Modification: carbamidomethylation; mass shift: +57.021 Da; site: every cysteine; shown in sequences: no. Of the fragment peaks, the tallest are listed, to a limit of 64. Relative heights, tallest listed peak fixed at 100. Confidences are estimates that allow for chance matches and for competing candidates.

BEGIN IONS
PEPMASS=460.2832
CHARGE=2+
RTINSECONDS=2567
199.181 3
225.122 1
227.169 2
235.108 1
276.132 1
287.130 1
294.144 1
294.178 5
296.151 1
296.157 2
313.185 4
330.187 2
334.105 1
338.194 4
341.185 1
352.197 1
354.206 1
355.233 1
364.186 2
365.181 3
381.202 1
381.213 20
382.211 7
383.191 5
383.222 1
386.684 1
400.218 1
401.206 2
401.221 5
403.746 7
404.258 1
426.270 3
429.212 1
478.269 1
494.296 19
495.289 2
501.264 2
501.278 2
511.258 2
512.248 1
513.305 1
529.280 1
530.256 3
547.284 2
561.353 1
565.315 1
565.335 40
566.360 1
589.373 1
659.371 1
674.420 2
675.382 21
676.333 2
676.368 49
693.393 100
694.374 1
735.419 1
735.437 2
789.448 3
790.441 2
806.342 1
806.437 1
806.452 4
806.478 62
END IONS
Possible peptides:
1. ILQALSFK | 99%
Theoretical neutral mass: 918.5539 Da
Explained intensity: 80%
Bond coverage: 6 of 7
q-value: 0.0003
Protein match: DZANK-type domain-containing protein (NEF87_000704, A0ABY6HPD2)
Protein's organism: Candidatus Lokiarchaeum
Neutral mass: 918.552 Da
Fragment ions: 199.181 (a2), 235.108 (int. SF), 294.178 (y2), 313.185 (int. LQA), 338.194 (y6-H2O^2), 355.233 (b3), 364.186 (y3-NH3), 381.213 (y3), 400.218 (int. QALS), 403.746 (y7^2), 426.270 (b4), 494.296 (y4), 565.335 (y5), 675.382 (y6-H2O), 676.368 (y6-NH3), 693.393 (y6), 789.448 (y7-NH3), 806.478 (y7)

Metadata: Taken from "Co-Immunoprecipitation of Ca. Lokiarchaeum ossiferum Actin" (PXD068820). Derived from Candidatus Lokiarchaeum ossiferum. Conditions of this sample: material: formaldehyde-crosslinked cell lysate; treatment: anti-Lokiactin antibody pull-down; extract: immunoprecipitation, on-bead digest. Peptides were produced with trypsin as the protease. The instrument in this experiment was timsTOF HT.